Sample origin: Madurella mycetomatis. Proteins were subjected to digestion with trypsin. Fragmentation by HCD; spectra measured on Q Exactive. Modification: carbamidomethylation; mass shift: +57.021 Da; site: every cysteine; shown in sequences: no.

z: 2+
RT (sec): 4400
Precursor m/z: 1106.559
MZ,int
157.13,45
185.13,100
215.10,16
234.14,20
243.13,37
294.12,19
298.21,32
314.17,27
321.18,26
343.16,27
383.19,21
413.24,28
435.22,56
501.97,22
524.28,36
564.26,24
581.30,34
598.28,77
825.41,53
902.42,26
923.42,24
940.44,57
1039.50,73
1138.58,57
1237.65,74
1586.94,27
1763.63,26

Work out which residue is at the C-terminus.
Residue: lysine (K).

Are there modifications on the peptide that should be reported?
Negative.

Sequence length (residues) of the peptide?
20 residues long.

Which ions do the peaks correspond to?
157.13  a2
185.13  b2
215.10  int(DV)
234.14  y2
243.13  int(LE)
298.21  b3
314.17  int(DVV)
321.18  y3
343.16  int(DNL)
413.24  int(DVVV)
435.22  y4
524.28  b5-NH3
598.28  y5
825.41  y7
923.42  y8-NH3
940.44  y8
1039.50  y9
1138.58  y10
1237.65  y11

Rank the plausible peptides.
ALLENGYDVVVVDNLYNSSK (prob. 99%)